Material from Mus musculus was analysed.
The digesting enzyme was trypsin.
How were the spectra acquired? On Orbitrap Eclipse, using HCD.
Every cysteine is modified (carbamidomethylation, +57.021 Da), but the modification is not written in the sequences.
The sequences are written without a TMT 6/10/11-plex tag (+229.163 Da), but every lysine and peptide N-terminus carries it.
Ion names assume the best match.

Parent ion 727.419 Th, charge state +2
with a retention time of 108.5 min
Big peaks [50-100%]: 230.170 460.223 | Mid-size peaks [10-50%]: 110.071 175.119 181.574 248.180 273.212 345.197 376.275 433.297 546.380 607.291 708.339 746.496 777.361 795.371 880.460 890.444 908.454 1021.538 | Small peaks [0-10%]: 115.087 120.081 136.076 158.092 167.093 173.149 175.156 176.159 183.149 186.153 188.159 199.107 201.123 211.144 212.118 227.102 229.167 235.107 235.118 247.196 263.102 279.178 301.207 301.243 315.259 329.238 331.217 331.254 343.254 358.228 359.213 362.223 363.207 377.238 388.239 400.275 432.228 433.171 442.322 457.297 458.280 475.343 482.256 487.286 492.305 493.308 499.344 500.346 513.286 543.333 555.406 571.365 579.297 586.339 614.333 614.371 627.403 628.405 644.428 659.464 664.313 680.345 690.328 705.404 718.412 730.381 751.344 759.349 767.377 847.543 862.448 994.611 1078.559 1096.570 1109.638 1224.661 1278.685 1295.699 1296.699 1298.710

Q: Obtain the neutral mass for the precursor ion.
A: In daltons, 1452.823, from (m/z − 1.00728) × 2.

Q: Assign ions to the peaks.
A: 230.170 [cleaved tag] | 460.223 [b_2] | 795.371 [b_5] | 376.275 [y_1] | 433.297 [y_2] | 546.380 [y_3] | 908.454 [b_6] | 345.197 [b_1] | 708.339 [b_4] | 777.361 [b_5-H2O] | 607.291 [b_3] | 880.460 [a_6] | 890.444 [b_6-H2O] | 1021.538 [b_7] | 746.496 [y_5] | 120.081 [imm(F)] | 767.377 [a_5] | 994.611 [y_7] | 579.297 [a_3] | 847.543 [y_6] | 659.464 [y_4] | 680.345 [a_4] | 1109.638 [y_8] | 690.328 [b_4-H2O] | 432.228 [a_2] | 201.123 [internal SI] | 1078.559 [b_8] | 718.412 [precursor-H2O(2+)] | 263.102 [internal DF] | 235.107 [internal DF-CO]

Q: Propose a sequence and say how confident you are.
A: DDFTSIIGK (almost certain, 99%)

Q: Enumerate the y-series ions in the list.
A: y1, y2, y3, y4, y5, y6, y7 and y8.